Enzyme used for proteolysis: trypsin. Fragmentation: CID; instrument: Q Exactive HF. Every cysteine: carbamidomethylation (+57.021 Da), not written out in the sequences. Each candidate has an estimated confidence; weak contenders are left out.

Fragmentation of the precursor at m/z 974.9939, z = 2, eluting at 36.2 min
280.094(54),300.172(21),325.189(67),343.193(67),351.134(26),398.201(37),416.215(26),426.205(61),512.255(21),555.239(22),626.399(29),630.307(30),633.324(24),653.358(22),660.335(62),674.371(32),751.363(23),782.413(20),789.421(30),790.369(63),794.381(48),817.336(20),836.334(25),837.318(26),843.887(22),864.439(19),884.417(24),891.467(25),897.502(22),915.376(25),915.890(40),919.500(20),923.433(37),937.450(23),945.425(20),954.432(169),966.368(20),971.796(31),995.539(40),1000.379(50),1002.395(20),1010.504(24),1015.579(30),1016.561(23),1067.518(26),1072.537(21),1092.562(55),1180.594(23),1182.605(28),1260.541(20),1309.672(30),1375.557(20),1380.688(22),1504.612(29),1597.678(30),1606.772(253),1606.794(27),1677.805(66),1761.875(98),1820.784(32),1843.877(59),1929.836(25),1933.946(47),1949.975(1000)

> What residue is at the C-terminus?
R (arginine).

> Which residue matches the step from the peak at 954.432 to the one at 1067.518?
Spacing 113.086 -> leucine or isoleucine (L/I), residue mass 113.084.

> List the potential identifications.
GLTAPEAELLYMQEVER
Conf.: 0.99

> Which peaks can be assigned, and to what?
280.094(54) unassigned,300.172(21) unassigned,325.189(67) b4-H2O,343.193(67) b4,351.134(26) unassigned,398.201(37) unassigned,416.215(26) unassigned,426.205(61) unassigned,512.255(21) unassigned,555.239(22) unassigned,626.399(29) unassigned,630.307(30) unassigned,633.324(24) unassigned,653.358(22) unassigned,660.335(62) y5,674.371(32) unassigned,751.363(23) b8-H2O,782.413(20) unassigned,789.421(30) unassigned,790.369(63) unassigned,794.381(48) unassigned,817.336(20) unassigned,836.334(25) unassigned,837.318(26) unassigned,843.887(22) unassigned,864.439(19) b9-H2O,884.417(24) unassigned,891.467(25) unassigned,897.502(22) unassigned,915.376(25) unassigned,915.890(40) unassigned,919.500(20) unassigned,923.433(37) unassigned,937.450(23) unassigned,945.425(20) unassigned,954.432(169) y7,966.368(20) unassigned,971.796(31) unassigned,995.539(40) b10,1000.379(50) unassigned,1002.395(20) unassigned,1010.504(24) unassigned,1015.579(30) unassigned,1016.561(23) unassigned,1067.518(26) y8,1072.537(21) unassigned,1092.562(55) unassigned,1180.594(23) y9,1182.605(28) unassigned,1260.541(20) unassigned,1309.672(30) y10,1375.557(20) unassigned,1380.688(22) y11,1504.612(29) unassigned,1597.678(30) unassigned,1606.772(253) y13,1606.794(27) unassigned,1677.805(66) y14,1761.875(98) unassigned,1820.784(32) unassigned,1843.877(59) unassigned,1929.836(25) unassigned,1933.946(47) unassigned,1949.975(1000) unassigned

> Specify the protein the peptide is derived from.
Tyrosine-protein phosphatase non-receptor type 21 (Ptpn21, Q62136), residues 197 to 213.

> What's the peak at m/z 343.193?
That peak, m/z 343.193, is b4: the first 4 residues (GLTA), charge 1+.

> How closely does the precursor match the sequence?
Referenced to the computed m/z of 974.9879, the error is +6.2 ppm.